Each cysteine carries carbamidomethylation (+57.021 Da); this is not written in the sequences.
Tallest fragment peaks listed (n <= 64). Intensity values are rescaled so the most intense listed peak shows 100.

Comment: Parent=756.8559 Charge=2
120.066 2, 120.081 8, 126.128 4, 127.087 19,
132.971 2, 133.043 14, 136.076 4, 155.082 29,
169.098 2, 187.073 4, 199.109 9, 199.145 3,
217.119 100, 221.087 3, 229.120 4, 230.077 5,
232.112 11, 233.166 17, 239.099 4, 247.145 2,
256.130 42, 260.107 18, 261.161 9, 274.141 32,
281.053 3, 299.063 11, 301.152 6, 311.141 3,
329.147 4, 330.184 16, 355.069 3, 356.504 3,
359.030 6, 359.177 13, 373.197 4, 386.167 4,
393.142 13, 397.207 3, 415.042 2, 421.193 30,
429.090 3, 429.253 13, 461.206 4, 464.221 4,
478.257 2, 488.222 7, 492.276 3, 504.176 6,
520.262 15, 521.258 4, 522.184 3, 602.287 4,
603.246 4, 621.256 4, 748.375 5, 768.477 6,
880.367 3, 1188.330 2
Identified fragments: [(120.066, "y1 +T"), (217.119, "y2 +P"), (274.141, "y3 +G"), (602.287, "y7"), (261.161, "b2 +FI"), (421.193, "b3 +C"), (520.262, "b4 +V"), (748.375, "b6 +VE"), (199.109, "y2-H2O"), (256.130, "y3-H2O"), (233.166, "a2"), (127.087, "int(GP-CO)"), (155.082, "int(GP)"), (199.145, "int(VV)"), (229.120, "int(VE)"), (230.077, "int(GGD)"), (232.112, "int(CV-CO)"), (260.107, "int(CV)"), (329.147, "int(GGDV)"), (359.177, "int(CVV)"), (393.142, "int(YGGD)"), (488.222, "int(CVVE)"), (120.081, "immonium F"), (133.043, "immonium C(cam)"), (136.076, "immonium Y")]
Possible peptides:
1) FICVVEYGGDVGPT (prob. 99%)
Mods: only the fixed ones
Monoisotopic mass: 1511.6966 Da
Share of listed intensity explained: 74%
Cleavages seen: 8 of 13
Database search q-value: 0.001
Precursor neutral mass: 1511.697 Da
Stretches of unproven order: F1-I2, V5-E6, G8-V11

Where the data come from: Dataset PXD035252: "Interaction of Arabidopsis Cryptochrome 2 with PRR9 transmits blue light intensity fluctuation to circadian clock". This sample is of Arabidopsis thaliana origin. Sample conditions: genotype: PRR9:PRR9-GFP transgenic; material: seedlings; treatment: blue light 40 µmol m-2 s-1; time: 5 h blue light from ZT0 (ZT5); medium: MS medium with 3% sucrose; extract: GFP-Trap immunoprecipitation of PRR9-GFP, on-bead trypsin digest. Digestion enzyme: trypsin. Fragment spectra were generated by HCD and measured on Orbitrap Fusion Lumos.